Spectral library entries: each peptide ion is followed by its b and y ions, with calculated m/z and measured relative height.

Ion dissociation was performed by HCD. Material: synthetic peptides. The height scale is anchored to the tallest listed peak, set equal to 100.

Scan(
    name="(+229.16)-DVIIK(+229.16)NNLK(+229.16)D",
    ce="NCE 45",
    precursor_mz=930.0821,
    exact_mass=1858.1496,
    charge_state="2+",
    mass=[345.197,444.266,491.303,557.350,571.371,604.387,628.392,670.434,718.430,832.473,1027.692,1141.734,1189.730,1255.777],
    intensity=[100,69,13,56,2,6,2,19,4,5,4,4,2,5],
    annotation=["b1","b2","y2","b3","b6^2+","y3","b7^2+","b4","y4","y5","b5","b6","y6","b7"]
)

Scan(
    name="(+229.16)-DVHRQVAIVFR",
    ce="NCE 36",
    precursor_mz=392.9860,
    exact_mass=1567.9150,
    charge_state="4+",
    mass=[175.119,246.480,289.166,291.166,322.187,345.197,369.216,421.256,433.246,444.266,482.780,494.806,518.298,534.340,563.336,574.841,581.324,605.377,737.426,832.504,865.484,964.553,1035.590],
    intensity=[67,5,11,4,70,80,70,100,83,20,70,5,48,48,6,5,14,14,4,2,2,4,3],
    annotation=["y1","b4^3+","b5^3+","b3^2+","y2","b1","b4^2+","y3","b5^2+","b2","b6^2+","y8^2+","b7^2+","y4","y9^2+","b8^2+","b3","y5","b4","y7","b5","b6","b7"]
)

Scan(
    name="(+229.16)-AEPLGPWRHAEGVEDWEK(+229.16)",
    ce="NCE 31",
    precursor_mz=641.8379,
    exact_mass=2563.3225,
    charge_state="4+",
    mass=[301.207,346.202,376.276,425.238,430.250,448.917,491.932,505.318,510.939,527.303,543.961,568.824,586.976,625.318,637.354,640.387,672.872,687.344,691.398,697.408,730.359,737.394,765.904,806.425,815.439,879.960,935.467,937.473,1030.513],
    intensity=[4,7,93,2,16,4,7,100,33,5,11,7,20,62,31,7,11,7,36,9,4,22,45,33,31,25,15,84,7],
    annotation=["b1","y3^2+","y1","b9^3+","b2","b10^3+","b11^3+","y2","b12^3+","b3","b13^3+","b8^2+","b14^3+","b15^3+","b9^2+","b4","b10^2+","b16^3+","y3","b5","b17^3+","b11^2+","b12^2+","y4","b13^2+","b14^2+","y5","b15^2+","b16^2+"]
)

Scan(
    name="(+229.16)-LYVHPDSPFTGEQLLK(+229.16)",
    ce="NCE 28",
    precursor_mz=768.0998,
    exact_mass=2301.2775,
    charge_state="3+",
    mass=[376.276,477.766,489.360,521.282,602.444,605.386,631.371,643.343,693.866,722.377,730.502,742.445,780.927,786.898,850.928,859.545,907.470,916.567,1017.614,1261.735,1348.767],
    intensity=[96,35,87,68,60,43,31,42,20,27,31,100,41,63,62,24,43,56,44,22,17],
    annotation=["y1","b6^2+","y2","b7^2+","y3","b3","y9^2+","b9^2+","b10^2+","b11^2+","y4","b4","y12^2+","b12^2+","b13^2+","y5","b14^2+","y6","y7","y9","y10"]
)

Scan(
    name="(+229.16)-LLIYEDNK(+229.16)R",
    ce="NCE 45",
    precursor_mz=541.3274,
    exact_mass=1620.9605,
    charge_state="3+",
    mass=[175.119,266.692,323.714,343.254,381.227,445.748,456.338,527.280,532.377,569.422,583.822,640.364,646.420,724.432,732.486,761.447,861.528,890.489,976.555,1053.553,1090.598,1166.637,1279.721],
    intensity=[48,4,44,83,10,1,100,5,2,50,6,8,13,2,10,5,4,5,7,15,2,7,4],
    annotation=["y1","y2^2+","y3^2+","b1","y4^2+","y5^2+","b2","y6^2+","y2","b3","y7^2+","y8^2+","y3","b8^2+","b4","y4","b5","y5","b6","y6","b7","y7","y8"]
)

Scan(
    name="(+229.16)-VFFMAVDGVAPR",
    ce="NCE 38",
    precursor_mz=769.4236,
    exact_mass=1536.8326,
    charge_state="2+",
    mass=[175.119,272.172,329.239,343.209,476.307,499.299,614.326,623.375,713.394,754.416,784.431,825.453,915.472,924.521,1039.548,1062.540,1096.570,1195.638,1209.609,1266.675],
    intensity=[6,13,35,4,20,100,4,17,2,16,7,19,8,6,15,9,10,3,20,2],
    annotation=["y1","y2","b1","y3","b2","y5","y6","b3","y7","b4","y8","b5","y9","b6","b7","y10","b8","b9","y11","b10"]
)

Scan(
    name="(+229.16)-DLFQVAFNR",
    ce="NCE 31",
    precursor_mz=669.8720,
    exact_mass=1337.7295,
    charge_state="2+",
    mass=[175.119,289.162,345.197,436.230,458.281,507.267,605.350,606.336,733.408,734.394,832.477,881.463,903.514,994.547,1050.582,1164.625],
    intensity=[64,11,89,13,44,24,40,27,100,50,73,47,88,78,31,30],
    annotation=["y1","y2","b1","y3","b2","y4","b3","y5","b4","y6","b5","y7","b6","y8","b7","b8"]
)

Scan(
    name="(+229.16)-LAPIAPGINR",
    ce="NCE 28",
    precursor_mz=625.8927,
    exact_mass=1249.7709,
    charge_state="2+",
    mass=[175.119,289.162,343.254,414.291,419.251,454.769,459.267,511.344,556.320,624.428,627.357,695.465,740.441,837.494,849.540,908.531,962.624,1076.667],
    intensity=[20,2,72,100,1,1,1,3,14,14,9,36,3,67,4,40,4,7],
    annotation=["y1","y2","b1","b2","y8^2+","y9^2+","y4","b3","y5","b4","y6","b5","y7","y8","b7","y9","b8","b9"]
)

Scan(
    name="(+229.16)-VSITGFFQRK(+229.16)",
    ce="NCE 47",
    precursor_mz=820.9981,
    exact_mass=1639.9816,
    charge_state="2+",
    mass=[329.239,376.276,416.271,529.355,532.377,630.402,660.435,687.424,807.504,834.492],
    intensity=[81,90,100,22,6,14,7,36,7,18],
    annotation=["b1","y1","b2","b3","y2","b4","y3","b5","y4","b6"]
)

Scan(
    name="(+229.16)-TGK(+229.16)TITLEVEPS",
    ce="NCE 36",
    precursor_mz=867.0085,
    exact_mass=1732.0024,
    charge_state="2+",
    mass=[106.050,203.103,331.218,530.842,587.384,651.905,701.440,745.497,765.961,814.487,846.545,959.629,1060.677,1173.761,1302.803,1401.872,1530.914],
    intensity=[3,26,2,21,18,100,32,2,36,2,2,3,4,3,10,4,4],
    annotation=["y1","y2","b1","b6^2+","b7^2+","b8^2+","b9^2+","b3","b10^2+","b11^2+","b4","b5","b6","b7","b8","b9","b10"]
)

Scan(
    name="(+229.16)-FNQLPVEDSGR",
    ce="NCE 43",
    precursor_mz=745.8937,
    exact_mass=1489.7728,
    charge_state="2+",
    mass=[175.119,232.140,319.172,377.239,434.199,491.282,563.242,619.340,662.310,732.424,759.363,829.477,872.447,1000.506,1114.549],
    intensity=[36,8,100,25,15,33,3,49,2,14,15,1,3,1,2],
    annotation=["y1","y2","y3","b1","y4","b2","y5","b3","y6","b4","y7","b5","y8","y9","y10"]
)

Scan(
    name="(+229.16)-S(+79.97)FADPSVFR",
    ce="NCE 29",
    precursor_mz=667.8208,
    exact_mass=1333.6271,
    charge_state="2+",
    mass=[175.119,322.187,397.169,605.341,615.274,720.367,730.301,938.473],
    intensity=[6,1,5,100,3,1,35,3],
    annotation=["y1","y2","b1","y5","b3","y6","b4","y8"]
)

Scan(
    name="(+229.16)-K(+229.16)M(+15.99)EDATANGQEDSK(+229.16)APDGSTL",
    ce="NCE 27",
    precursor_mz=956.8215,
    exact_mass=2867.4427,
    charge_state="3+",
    mass=[233.150,489.770,525.289,575.813,589.283,611.331,660.320,668.353,696.863,760.893,824.405,825.414,882.927,926.443,1017.578,1104.610,1105.072,1140.591,1150.618,1219.637,1348.679],
    intensity=[15,85,12,15,97,35,35,44,29,44,15,41,100,26,12,56,44,97,9,18,15],
    annotation=["y2","b4^2+","b5^2+","b6^2+","y6","b7^2+","y7","b8^2+","b9^2+","b10^2+","y14^2+","b11^2+","b12^2+","b13^2+","y8","y9","b14^2+","b15^2+","b6","y10","y11"]
)

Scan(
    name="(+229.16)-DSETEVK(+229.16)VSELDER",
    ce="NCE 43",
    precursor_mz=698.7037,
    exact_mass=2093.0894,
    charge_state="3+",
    mass=[175.119,304.162,345.197,419.188,432.229,532.273,561.272,624.348,652.375,661.315,662.319,673.882,717.398,748.347,781.919,791.362,847.416,875.457,890.430,895.975],
    intensity=[42,100,15,2,5,4,8,7,1,1,5,2,2,3,2,11,2,1,4,2],
    annotation=["y1","y2","b1","y3","b2","y4","b3","b7^2+","y9^2+","y5","b4","b8^2+","b9^2+","y6","b10^2+","b5","y7","y13^2+","b6","b12^2+"]
)